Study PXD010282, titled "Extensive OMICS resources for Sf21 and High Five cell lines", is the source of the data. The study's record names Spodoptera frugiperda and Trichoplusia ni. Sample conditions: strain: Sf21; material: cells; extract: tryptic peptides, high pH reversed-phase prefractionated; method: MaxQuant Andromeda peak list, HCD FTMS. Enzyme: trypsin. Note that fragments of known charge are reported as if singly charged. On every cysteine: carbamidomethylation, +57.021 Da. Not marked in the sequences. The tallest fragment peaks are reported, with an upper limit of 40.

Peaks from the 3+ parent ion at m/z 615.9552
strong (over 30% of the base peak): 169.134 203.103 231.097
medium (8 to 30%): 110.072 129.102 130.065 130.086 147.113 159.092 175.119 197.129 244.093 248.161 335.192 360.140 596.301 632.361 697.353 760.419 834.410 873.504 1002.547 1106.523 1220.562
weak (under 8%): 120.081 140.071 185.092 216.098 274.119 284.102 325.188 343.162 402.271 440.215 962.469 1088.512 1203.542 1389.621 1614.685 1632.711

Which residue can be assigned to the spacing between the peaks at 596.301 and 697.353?
For a gap of 101.052, the match is threonine (T), with residue mass 101.048.

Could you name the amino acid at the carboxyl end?
K = lysine.

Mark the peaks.
147.113 → y1+
248.161 → y2+
335.192 → y3+
596.301 → y5+
697.353 → y6+
834.410 → y7+
962.469 → y9+
1106.523 → y11+
1220.562 → y12+
197.129 → b2+
325.188 → b3+
440.215 → b4+
129.102 → y1-H2O+
130.086 → y1-NH3+
1088.512 → y11-H2O+
1203.542 → y12-NH3+
1389.621 → y13-NH3+
1632.711 → y15-NH3+
169.134 → a2+
216.098 → internal TN
244.093 → internal QD
343.162 → internal VQD
110.072 → imm H
120.081 → imm F

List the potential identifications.
PVQDWNGSGAHTNFSTK, 99%